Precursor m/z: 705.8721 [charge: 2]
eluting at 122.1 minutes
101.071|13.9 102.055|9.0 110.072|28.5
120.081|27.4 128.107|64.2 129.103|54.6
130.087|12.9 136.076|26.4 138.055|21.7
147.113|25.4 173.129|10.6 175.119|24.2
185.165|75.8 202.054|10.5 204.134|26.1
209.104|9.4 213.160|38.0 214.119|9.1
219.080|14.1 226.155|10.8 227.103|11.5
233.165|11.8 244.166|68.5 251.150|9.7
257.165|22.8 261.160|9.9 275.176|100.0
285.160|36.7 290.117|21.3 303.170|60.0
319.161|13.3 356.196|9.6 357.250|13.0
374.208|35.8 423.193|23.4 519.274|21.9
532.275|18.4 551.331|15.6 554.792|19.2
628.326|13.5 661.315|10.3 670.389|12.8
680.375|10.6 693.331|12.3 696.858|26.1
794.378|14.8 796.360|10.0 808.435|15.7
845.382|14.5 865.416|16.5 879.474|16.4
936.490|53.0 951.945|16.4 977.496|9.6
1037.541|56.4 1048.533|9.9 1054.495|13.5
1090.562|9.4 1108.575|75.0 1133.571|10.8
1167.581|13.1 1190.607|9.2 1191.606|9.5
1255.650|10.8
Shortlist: {"[Acetyl]-LFATGAQEGHLPK": "moderate"}
Neutral mass: 1409.730 Da
Fragment annotation:
147.113,y1
244.166,y2
357.250,y3
551.331,y5
680.375,y6
808.435,y7
879.474,y8
936.490,y9
1037.541,y10
519.274,y10++
1108.575,y11
554.792,y11++
1255.650,y12
628.326,y12++
303.170,b2
374.208,b3
532.275,b5
1054.495,b10
1167.581,b11
129.103,y1-H2O
130.087,y1-NH3
226.155,y2-H2O
1090.562,y11-H2O
285.160,b2-H2O
356.196,b3-H2O
128.107,a1
275.176,a2
251.150,int HL
101.071,immonium Q
102.055,immonium E
110.072,immonium H
120.081,immonium F

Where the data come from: Species sampled: Drosophila melanogaster. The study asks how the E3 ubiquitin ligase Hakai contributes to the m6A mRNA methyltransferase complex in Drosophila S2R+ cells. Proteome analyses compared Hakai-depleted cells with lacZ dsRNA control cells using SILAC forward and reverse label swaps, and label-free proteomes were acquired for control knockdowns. The sample: strain: S2R+; material: cells; genotype: control knockdown (lacZ dsRNA). The digesting enzyme was trypsin. Instrument: Q Exactive Plus (fragmentation by HCD).